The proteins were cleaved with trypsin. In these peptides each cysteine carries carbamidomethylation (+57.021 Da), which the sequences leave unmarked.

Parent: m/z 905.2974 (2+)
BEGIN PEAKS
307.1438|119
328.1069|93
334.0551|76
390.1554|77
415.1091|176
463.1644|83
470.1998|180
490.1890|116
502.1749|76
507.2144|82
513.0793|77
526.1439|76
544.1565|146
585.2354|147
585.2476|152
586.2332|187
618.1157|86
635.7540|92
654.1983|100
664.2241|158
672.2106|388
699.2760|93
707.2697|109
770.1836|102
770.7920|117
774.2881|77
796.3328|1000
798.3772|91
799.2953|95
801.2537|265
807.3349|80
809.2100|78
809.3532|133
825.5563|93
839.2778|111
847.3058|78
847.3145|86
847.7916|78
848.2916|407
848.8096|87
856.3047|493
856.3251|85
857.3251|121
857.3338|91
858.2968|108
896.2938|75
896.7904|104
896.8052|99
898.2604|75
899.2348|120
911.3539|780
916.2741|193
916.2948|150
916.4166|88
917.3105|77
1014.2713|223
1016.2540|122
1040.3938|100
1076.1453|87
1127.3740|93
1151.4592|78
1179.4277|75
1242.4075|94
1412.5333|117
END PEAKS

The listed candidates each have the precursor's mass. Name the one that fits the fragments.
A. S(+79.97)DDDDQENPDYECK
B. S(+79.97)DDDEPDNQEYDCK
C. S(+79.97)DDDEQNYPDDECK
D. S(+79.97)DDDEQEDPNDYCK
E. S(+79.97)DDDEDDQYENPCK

D: S(+79.97)DDDEQEDPNDYCK. Tally of matched b and y ions: 3 for A, 4 for B, 5 for C, 12 for D and 3 for E.

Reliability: 0.99
Peaks accounted for: 307.1438 = y2, 470.1998 = y3, 585.2354 = y4, 699.2760 = y5, 796.3328 = y6, 911.3539 = y7, 1040.3938 = y8, 1412.5333 = y11, 513.0793 = b4, 770.1836 = b6, 899.2348 = b7, 1014.2713 = b8, 415.1091 = b4-H3PO4, 544.1565 = b5-H3PO4, 672.2106 = b6-H3PO4, 801.2537 = b7-H3PO4, 916.2741 = b8-H3PO4, 1127.3740 = b10-H3PO4, 1242.4075 = b11-H3PO4, 856.3047 = parent-H3PO4²⁺, 896.2938 = parent-H2O²⁺, 896.7904 = parent-NH3²⁺, 502.1749 = internal DEQE